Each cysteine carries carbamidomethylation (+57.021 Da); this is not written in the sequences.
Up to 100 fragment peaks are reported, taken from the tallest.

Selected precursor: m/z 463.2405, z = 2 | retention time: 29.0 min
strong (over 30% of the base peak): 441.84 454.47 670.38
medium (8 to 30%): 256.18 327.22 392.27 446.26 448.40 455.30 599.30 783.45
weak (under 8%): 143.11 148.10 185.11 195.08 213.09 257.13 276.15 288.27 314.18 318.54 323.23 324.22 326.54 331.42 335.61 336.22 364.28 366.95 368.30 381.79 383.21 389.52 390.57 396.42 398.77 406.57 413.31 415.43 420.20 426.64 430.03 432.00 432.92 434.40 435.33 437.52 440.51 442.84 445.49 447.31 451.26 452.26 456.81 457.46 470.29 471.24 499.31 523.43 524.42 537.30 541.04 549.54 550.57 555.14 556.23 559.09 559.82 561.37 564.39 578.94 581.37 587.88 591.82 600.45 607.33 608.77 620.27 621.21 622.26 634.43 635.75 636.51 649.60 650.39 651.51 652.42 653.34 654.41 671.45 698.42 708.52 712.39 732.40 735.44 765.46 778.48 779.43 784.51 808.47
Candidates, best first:
#1 (carb)-VLAEGHKE | 0.80
#2 none of these | 0.20
Observed mass: 924.466 Da
Interpreted peaks: y2 276.15; y3 413.31; y4 470.29; y5 599.30; y6 670.38; y7 783.45; y7^2 392.27; b1 143.11; b2 256.18; b3 327.22; b6 650.39; b7 778.48; y5-H2O 581.37; y6-H2O 652.42; precursor-H2O^2 454.47; y4 13C 471.24; y5 13C 600.45; b6 13C 651.51; y6 13C 671.45; b7 13C 779.43; y7 13C 784.51

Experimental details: The sample is from Bacillus subtilis subsp. subtilis str. 168. Sample details: strain: 168 trp+; material: cells; extract: Lys-C digest; method: LTQ Orbitrap Elite, CID. Fragmentation: CID. Fragment m/z values are accurate only to about 0.5.